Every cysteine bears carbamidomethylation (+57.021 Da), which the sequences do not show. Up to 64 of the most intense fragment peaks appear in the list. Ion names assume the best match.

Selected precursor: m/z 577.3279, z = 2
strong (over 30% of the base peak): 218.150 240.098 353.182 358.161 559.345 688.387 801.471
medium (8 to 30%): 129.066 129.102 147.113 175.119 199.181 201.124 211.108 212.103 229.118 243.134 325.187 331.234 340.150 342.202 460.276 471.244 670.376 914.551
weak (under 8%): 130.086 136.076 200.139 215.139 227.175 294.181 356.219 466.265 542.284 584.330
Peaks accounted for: [(147.113, "y1 +K"), (218.150, "y2 +A"), (331.234, "y3 +I"), (460.276, "y4 +E"), (559.345, "y5 +V"), (688.387, "y6 +E"), (801.471, "y7 +I"), (914.551, "y8 +L"), (240.098, "b2 +[Gln->pyro-Glu]-QQ"), (353.182, "b3 +L"), (466.265, "b4 +I"), (129.102, "y1-18"), (130.086, "y1-17"), (200.139, "y2-18"), (201.124, "y2-17"), (670.376, "y6-18"), (212.103, "a2"), (325.187, "a3"), (199.181, "internal-LI-28"), (211.108, "internal-EV-18"), (215.139, "internal-IE-28"), (227.175, "internal-LI"), (229.118, "internal-EV"), (243.134, "internal-IE"), (340.150, "internal-EVE-18"), (342.202, "internal-IEV"), (356.219, "internal-LIE"), (358.161, "internal-EVE"), (471.244, "internal-IEVE")]
Leading candidate: [Gln->pyro-Glu]-QQLIEVEIAK
Estimated probability: 99%
PTMs: cyclisation to pyroglutamate on the N-terminus
Theoretical neutral mass: 1152.6390 Da
Mass error: +1.9 ppm
Share of listed intensity explained: 93%
Backbone bonds with an ion: 8 of 9
Measured neutral mass: 1152.641 Da
Order taken from the database: Q1-Q2

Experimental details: The sample analysed here came from Homo sapiens. The sample: clinical group: histologically normal; time: fetal; material: brain; extract: basic reversed-phase peptide fractionation; method: basic reversed-phase fractionation, LTQ Orbitrap Elite; fraction: 04. The protease here was trypsin. Fragmented using HCD.